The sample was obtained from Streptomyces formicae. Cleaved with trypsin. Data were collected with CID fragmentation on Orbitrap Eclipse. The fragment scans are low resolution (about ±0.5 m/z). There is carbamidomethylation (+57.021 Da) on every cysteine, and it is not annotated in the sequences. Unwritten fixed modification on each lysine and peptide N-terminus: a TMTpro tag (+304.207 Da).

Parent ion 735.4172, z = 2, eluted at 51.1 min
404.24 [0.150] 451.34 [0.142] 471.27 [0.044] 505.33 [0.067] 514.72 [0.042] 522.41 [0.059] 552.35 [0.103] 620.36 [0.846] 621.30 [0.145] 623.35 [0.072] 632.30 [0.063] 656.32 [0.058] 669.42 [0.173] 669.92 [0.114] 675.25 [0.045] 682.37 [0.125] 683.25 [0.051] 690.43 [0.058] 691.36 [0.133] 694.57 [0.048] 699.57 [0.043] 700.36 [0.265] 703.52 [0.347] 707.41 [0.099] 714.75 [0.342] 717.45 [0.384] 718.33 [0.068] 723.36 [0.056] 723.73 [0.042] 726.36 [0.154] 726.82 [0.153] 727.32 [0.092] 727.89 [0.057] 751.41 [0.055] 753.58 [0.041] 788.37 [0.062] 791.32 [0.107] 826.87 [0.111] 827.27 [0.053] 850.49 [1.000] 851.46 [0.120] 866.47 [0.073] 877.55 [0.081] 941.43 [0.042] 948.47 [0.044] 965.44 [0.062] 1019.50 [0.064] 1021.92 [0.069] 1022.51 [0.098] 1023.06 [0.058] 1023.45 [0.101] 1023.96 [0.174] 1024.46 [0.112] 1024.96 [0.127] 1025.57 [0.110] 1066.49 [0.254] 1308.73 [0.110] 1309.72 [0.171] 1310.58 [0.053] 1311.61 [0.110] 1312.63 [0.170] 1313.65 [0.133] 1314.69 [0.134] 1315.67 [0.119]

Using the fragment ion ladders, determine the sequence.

The neutral mass is 1468.820 Da for the 2+ precursor at m/z 735.4172.

y series, C-terminal residue first, counted from water plus a proton (19.018):
y1 451.34: +432.32 = K(+304.21)
y2 522.41: +71.07 = A
y3 682.37: +159.96 = C(+57.02)
y5 850.49: +168.12 = perhaps A + P (order unknown)
y6 965.44: +114.95 = D
y7 1066.49: +101.05 = T
MH+ - last y ion: 403.34 = V with the terminal +304.21

For the b series, read from the N-terminus and start from a proton (1.007):
b1 404.24: +403.23 = V with the terminal +304.21
b3 620.36: +216.12 = perhaps D + T, or E + S (order unknown)
b4 717.45: +97.09 = P
b5 788.37: +70.92 = A
b7 1019.50: +231.13 = perhaps A + C(+57.02) (order unknown)
MH+ minus water minus the last b ion: 432.32 = K(+304.21)

Peptide: VTDPACAK | calculated mass: 1468.820 Da.

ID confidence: near certain
Annotated peaks: 404.24 b1; 451.34 y1; 522.41 y2; 620.36 b3; 621.30 b3 isotope; 682.37 y3; 683.25 y3 isotope; 717.45 b4; 718.33 b4 isotope; 726.36 prec-18^2; 788.37 b5; 850.49 y5; 851.46 y5 isotope; 965.44 y6; 1019.50 b7; 1066.49 y7